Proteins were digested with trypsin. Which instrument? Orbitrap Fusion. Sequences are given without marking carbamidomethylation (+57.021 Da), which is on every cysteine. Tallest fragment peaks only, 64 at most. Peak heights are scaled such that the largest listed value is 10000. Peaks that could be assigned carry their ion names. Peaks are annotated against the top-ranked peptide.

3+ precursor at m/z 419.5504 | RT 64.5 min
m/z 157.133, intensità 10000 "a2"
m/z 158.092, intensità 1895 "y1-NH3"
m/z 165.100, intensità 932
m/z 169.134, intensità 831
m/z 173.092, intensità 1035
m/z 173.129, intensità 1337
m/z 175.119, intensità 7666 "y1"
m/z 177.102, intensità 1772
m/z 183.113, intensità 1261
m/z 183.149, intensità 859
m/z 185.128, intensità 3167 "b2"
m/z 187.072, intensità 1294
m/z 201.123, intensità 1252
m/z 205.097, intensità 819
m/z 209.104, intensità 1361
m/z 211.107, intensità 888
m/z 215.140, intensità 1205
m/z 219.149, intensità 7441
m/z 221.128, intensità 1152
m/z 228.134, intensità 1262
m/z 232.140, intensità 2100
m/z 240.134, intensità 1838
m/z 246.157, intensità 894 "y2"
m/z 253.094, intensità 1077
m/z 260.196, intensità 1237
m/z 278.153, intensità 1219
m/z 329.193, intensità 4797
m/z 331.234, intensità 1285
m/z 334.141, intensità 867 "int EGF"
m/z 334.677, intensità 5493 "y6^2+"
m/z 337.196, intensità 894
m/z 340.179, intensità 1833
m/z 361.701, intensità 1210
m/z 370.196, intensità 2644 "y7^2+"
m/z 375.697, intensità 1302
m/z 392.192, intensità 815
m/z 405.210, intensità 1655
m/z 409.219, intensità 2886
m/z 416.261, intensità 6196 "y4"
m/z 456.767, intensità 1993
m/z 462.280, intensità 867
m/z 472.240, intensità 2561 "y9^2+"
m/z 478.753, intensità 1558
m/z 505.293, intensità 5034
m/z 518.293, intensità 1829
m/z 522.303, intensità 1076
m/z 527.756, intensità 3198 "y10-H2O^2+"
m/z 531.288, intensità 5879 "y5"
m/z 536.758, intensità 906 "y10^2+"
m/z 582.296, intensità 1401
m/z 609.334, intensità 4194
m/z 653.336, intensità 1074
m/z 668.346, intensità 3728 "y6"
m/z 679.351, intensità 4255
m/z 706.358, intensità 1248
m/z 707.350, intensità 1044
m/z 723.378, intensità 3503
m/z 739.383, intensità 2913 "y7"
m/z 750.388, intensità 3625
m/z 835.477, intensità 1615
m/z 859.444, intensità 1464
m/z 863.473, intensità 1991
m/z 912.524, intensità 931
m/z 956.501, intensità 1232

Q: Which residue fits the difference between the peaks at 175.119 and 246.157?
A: Taking the difference yields 71.038, in agreement with alanine (A), residue mass 71.037.

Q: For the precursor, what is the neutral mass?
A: (m/z − 1.00728) × 3 = 1255.629 Da.

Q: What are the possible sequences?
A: ALEGFAHDGLAR
Match confidence: 0.99
Other candidates: n/a
Probable second peptide in the scan: INSIFSR, 2+, precursor 418.73. Ions: b2 228.134, y3 409.219, y4 522.303, y5 609.334, y6 723.378